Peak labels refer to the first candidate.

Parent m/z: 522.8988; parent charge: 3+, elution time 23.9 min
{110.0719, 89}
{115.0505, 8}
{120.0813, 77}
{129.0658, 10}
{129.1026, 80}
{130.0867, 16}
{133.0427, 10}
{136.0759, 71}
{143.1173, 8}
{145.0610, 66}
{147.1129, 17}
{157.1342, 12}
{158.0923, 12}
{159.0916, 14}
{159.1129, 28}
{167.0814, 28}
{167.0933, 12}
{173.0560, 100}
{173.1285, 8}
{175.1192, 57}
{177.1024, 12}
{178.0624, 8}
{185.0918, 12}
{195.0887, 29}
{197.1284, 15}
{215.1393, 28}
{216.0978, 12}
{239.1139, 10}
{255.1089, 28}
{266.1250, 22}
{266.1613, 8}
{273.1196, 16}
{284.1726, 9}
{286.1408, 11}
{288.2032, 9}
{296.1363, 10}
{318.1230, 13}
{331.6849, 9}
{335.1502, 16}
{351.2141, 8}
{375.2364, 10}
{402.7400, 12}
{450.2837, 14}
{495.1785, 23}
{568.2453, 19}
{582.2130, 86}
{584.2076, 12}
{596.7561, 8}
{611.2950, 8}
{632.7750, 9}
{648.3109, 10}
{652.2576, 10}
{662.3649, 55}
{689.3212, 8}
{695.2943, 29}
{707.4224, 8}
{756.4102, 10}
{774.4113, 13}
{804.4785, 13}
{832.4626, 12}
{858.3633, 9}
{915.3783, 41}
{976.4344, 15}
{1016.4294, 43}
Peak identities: 175.1192 -> y1, 335.1502 -> y2, 495.1785 -> y3, 582.2130 -> y4, 695.2943 -> y5, 858.3633 -> y6, 915.3783 -> y7, 1016.4294 -> y8, 173.0560 -> b1, 286.1408 -> b2, 158.0923 -> y1-NH3, 318.1230 -> y2-NH3, 568.2453 -> y9-H2O^2+, 596.7561 -> y10-H2O^2+, 145.0610 -> a1, 129.0658 -> internal-AG, 167.0933 -> internal-GH-CO, 195.0887 -> internal-GH, 239.1139 -> internal-HT, 266.1250 -> internal-AGH, 296.1363 -> internal-GHT, 110.0719 -> immonium H, 133.0427 -> immonium C(cam), 136.0759 -> immonium Y
Putative peptide: [Carbamyl]-ELAGHTGYLSC[Carbamidomethyl]C[Carbamidomethyl]R (confidence 99%)
Mods: carbamylation on the N-terminus, carbamidomethylation on C11 and carbamidomethylation on C12 | Matched intensity: 54% | Bonds covered: 10 of 12 | Protein: Guanine nucleotide-binding protein G(I)/G(S)/G(T) subunit beta-1 (GNB1, P62873) | Measured neutral mass: 1565.675 Da | Order taken from the database: A3-H5

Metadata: Sample origin: Homo sapiens. Experimental condition: material: lung tissue; clinical group: lung squamous cell carcinoma tumor; method: label-free LC-MS/MS, Q Exactive, basic reversed-phase fractionation; fraction: bRPLC fraction 12. The digest was prepared with trypsin. Which fragmentation method? HCD.